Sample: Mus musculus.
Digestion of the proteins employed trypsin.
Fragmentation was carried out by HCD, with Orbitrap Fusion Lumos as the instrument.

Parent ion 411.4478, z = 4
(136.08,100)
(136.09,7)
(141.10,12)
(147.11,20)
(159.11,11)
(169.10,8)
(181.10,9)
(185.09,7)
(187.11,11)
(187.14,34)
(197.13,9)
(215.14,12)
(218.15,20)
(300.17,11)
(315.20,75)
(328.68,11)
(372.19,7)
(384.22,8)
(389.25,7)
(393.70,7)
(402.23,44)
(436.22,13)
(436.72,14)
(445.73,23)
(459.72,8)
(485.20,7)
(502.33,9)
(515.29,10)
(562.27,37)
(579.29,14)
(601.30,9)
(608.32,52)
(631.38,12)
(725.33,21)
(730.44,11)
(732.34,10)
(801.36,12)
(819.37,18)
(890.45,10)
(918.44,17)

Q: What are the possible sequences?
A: DRK[GG]SMSVYC[Carbamidomethyl]SPAK (prob. 99%)

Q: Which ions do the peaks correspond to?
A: 147.11 is y1 | 218.15 is y2 | 315.20 is y3 | 402.23 is y4 | 562.27 is y5 | 725.33 is y6 | 601.30 is b4 | 732.34 is b5 | 819.37 is b6 | 918.44 is b7 | 459.72 is b7^2 | 384.22 is y4-18 | 801.36 is b6-18 | 890.45 is a7 | 141.10 is PA-28 internal | 159.11 is SV-28 internal | 169.10 is PA internal | 185.09 is SP internal | 187.11 is SV internal | 136.08 is immonium Y

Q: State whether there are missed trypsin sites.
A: 1 left uncut: after R2.